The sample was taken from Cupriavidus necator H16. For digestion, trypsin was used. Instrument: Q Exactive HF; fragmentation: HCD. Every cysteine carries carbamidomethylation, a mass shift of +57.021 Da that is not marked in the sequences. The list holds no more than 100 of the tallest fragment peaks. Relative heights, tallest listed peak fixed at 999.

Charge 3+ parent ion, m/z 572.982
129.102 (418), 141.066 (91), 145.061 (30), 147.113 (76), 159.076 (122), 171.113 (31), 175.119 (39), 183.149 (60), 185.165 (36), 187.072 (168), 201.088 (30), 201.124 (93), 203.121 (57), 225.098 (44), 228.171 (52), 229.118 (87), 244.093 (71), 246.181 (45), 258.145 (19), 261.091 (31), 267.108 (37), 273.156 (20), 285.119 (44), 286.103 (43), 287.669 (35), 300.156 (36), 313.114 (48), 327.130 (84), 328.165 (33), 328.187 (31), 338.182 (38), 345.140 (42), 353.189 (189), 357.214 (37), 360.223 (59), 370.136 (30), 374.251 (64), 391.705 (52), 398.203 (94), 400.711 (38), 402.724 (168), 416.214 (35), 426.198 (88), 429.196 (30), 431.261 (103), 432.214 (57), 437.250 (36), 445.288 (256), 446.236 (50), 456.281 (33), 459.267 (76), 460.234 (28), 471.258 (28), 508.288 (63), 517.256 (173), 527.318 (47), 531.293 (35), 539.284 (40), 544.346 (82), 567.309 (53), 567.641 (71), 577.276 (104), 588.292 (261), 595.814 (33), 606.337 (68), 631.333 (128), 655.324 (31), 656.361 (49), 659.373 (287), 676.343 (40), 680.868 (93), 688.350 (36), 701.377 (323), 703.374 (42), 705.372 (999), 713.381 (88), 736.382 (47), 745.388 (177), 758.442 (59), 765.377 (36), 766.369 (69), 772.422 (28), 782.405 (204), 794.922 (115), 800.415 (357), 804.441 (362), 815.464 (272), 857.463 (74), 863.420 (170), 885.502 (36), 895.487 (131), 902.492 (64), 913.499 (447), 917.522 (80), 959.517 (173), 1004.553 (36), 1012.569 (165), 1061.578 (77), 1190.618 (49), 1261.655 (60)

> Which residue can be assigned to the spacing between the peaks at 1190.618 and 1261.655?
The difference is 71.037, which corresponds to alanine (A), residue mass 71.037.

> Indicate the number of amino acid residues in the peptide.
Peptide length = 16 residues.

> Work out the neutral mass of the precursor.
Result 1715.924 Da; calc: (m/z − 1.00728) × 3.

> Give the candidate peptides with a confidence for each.
KVEVAEGSLVMEAARK
Probability correct: 0.99
Other possibilities: nothing close

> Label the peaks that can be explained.
129.102 = y1-H2O | 145.061 = int GS | 147.113 = y1 | 171.113 = int VA | 201.088 = int AE | 201.124 = int SL | 228.171 = b2 | 229.118 = int VE | 258.145 = int GSL | 261.091 = int ME | 287.669 = y5 2+ | 300.156 = int EVA | 328.187 = int VEV | 345.140 = int AEGS | 353.189 = y6 2+ | 357.214 = b3 | 374.251 = y3 | 391.705 = b8-H2O 2+ | 400.711 = b8 2+ | 402.724 = y7 2+ | 429.196 = int EVAE | 445.288 = y4 | 456.281 = b4 | 459.267 = y8 2+ | 527.318 = b5 | 531.293 = y10 2+ | 567.309 = precursor-NH3 3+ | 567.641 = precursor-NH3 3+ 13C | 595.814 = y11 2+ | 631.333 = y12 2+ | 656.361 = b6 | 680.868 = y13 2+ | 688.350 = y6-NH3 | 705.372 = y6 | 713.381 = b7 | 736.382 = y14-H2O 2+ | 745.388 = y14 2+ | 772.422 = a8 | 782.405 = b8-H2O | 794.922 = y15 2+ | 800.415 = b8 | 804.441 = y7 | 885.502 = a9 | 895.487 = b9-H2O | 913.499 = b9 | 917.522 = y8 | 1004.553 = y9 | 1012.569 = b10 | 1061.578 = y10 | 1190.618 = y11 | 1261.655 = y12
Probable co-eluting peptide: ADGSGVDLANVK [z=2] - 187.072 = b2 | 244.093 = b3 | 246.181 = y2 | 360.223 = y3 | 431.261 = y4 | 544.346 = y5 | 659.373 = y6 | 758.442 = y7 | 815.464 = y8 | 902.492 = y9 | 959.517 = y10